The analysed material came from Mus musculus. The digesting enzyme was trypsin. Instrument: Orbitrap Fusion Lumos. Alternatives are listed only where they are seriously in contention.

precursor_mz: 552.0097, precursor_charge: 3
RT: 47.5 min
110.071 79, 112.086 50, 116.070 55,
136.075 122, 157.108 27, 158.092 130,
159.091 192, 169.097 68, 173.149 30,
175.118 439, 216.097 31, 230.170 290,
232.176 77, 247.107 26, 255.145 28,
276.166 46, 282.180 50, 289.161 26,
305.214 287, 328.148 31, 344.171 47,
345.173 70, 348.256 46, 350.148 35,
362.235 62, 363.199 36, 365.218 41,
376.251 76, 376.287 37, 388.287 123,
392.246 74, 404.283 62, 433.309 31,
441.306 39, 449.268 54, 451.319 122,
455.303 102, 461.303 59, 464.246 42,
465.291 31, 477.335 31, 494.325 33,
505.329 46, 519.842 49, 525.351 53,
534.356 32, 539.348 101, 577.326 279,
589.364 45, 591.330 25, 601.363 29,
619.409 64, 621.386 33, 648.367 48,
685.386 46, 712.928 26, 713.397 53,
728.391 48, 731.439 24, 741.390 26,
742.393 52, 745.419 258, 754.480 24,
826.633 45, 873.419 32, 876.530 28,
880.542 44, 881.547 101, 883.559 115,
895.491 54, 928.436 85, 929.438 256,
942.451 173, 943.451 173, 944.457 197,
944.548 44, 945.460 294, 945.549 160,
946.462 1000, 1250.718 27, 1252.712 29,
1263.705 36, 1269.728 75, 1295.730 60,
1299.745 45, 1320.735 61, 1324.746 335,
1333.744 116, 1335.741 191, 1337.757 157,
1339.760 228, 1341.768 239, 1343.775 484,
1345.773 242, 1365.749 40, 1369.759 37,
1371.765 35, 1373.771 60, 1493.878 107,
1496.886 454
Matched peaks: 112.09 immonium R-NH3 | 157.11 y1-H2O | 158.09 y1-NH3 | 175.12 y1 | 276.17 y2 | 305.21 intact tag | 348.26 a1 | 363.20 y3 | 376.25 b1 | 455.30 b3 2+ | 464.25 y4 | 539.35 b5 2+ | 577.33 y5 | 589.36 y8 2+ | 648.37 y6 | 728.39 y7-NH3 | 745.42 y7
Candidate sequences:
1. (tmtpro)-ATK(tmtpro)PALTSTR (confidence 0.99)
Modifications: a TMTpro tag on the N-terminus and a TMTpro tag on K3 | Matched intensity: 20% | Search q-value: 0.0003 | Protein match: Probable RNA-binding protein 19 (Rbm19, Q8R3C6) | Location: 804-813 | Taxon: Mus musculus | Observed mass: 1653.007 Da | Order not shown by the fragments: none